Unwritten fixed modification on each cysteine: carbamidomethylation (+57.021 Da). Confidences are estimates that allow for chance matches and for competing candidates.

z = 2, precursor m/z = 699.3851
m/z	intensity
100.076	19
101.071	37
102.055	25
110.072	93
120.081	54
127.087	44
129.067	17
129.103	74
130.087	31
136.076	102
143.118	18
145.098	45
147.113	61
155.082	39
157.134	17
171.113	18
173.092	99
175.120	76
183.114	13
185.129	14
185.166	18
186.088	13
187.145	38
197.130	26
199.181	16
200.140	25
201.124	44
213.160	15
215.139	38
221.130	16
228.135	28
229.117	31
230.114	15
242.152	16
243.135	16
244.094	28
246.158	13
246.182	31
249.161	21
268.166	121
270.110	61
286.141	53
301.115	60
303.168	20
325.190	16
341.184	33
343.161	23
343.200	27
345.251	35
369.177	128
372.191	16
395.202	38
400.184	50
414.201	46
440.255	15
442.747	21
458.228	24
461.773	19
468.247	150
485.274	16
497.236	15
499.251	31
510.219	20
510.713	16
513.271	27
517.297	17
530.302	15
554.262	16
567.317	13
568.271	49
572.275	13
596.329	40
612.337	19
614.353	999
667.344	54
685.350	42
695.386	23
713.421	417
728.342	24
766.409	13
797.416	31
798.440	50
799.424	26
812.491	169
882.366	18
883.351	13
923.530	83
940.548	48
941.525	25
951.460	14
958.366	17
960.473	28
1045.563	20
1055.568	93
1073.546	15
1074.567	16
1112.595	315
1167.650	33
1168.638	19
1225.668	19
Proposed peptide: ATIGDQVVPGDVVK (99%)
Modifications: none
Molecular formula: C61H104N16O21
Precursor mass error: -0.4 ppm
Share of listed intensity explained: 72%
Bonds covered: 11 of 13
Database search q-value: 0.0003
Residues whose order the peaks leave open: A1-T2, G10-D11
Assigned peaks: 614.353 [y6], 713.421 [y7], 1112.595 [y11], 812.491 [y8], 468.247 [int(PGDVV)], 369.177 [int(VPGD)], 268.166 [b3-H2O], 173.092 [b2], 1055.568 [y10], 923.530 [y9-NH3], 129.103 [y1-H2O], 147.113 [y1], 270.110 [int(PGD)], 301.115 [int(GDQ)], 667.344 [b7-H2O], 286.141 [int(IGD)], 400.184 [int(GDQV)], 568.271 [b6-H2O], 940.548 [y9], 414.201 [int(IGDQ)], 145.098 [a2], 685.350 [b7], 155.082 [b2-H2O], 215.139 [int(TI)], 187.145 [int(TI-CO)], 101.071 [immonium Q], 345.251 [y3], 246.182 [y2], 130.087 [y1-NH3], 244.094 [int(DQ)], 228.135 [int(QV)], 343.200 [b4], 197.130 [int(VP)], 200.140 [int(QV-CO)], 458.228 [b5], 343.161 [int(DQV)], 1225.668 [y12], 461.773 [y9-H2O²⁺], 171.113 [int(IG)], 143.118 [int(IG-CO)], 517.297 [y5], 325.190 [b4-H2O], 766.409 [b8-H2O]

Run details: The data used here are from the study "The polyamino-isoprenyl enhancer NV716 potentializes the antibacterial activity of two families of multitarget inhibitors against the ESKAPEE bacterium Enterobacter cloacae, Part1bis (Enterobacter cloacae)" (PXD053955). organism=Enterobacter cloacae. Experimental condition: strain: ATCC 23355; material: cell lysate; extract: streptavidin enrichment of click-labelled proteins. Digestion protease: trypsin. The instrument was Q Exactive Plus. Charge deconvolution was applied to those fragments whose charge was readable.